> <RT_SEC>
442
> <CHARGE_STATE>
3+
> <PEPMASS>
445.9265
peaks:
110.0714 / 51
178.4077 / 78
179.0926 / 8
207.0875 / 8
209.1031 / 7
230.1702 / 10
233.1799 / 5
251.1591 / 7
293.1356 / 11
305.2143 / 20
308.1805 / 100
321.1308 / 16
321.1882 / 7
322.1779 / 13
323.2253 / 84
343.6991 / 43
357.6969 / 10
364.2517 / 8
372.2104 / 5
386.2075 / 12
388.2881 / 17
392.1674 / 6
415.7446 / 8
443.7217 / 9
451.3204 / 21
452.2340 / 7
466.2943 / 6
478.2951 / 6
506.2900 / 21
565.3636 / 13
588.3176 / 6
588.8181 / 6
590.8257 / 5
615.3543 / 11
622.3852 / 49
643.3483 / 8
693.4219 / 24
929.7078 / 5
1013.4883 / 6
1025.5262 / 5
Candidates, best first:
1. [+304.2071]-GGSHAGNK[+304.2071] - 99%
Modified residues: a TMTpro tag on the N-terminus and a TMTpro tag on K8 | Formula: C44[13C]14H96N14[15N]4O17 | Precursor error: +1.9 ppm | Explained intensity: 36% | Cleavages seen: 5 of 7 | Order not shown by the fragments: G1-S3
Labelled peaks:
110.0714 imm H
305.2143 tag ion
322.1779 b4^2+
357.6969 b5^2+
386.2075 b6^2+
415.7446 y5^2+
451.3204 y1
478.2951 a3
506.2900 b3
565.3636 y2
615.3543 a4
622.3852 y3
643.3483 b4
693.4219 y4

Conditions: Sample source (organism): Homo sapiens. The sample: strain: HCT116; material: cell lysate; extract: soluble fraction after 48-58 °C heat gradient; multiplexed treatments: water control, O-acetyl-ADP-ribose, ADP-ribose, nicotinamide, NAD, AMP (1 mM each). Digestion was done with trypsin. Spectra were acquired by HCD fragmentation; the instrument was Orbitrap Fusion Lumos.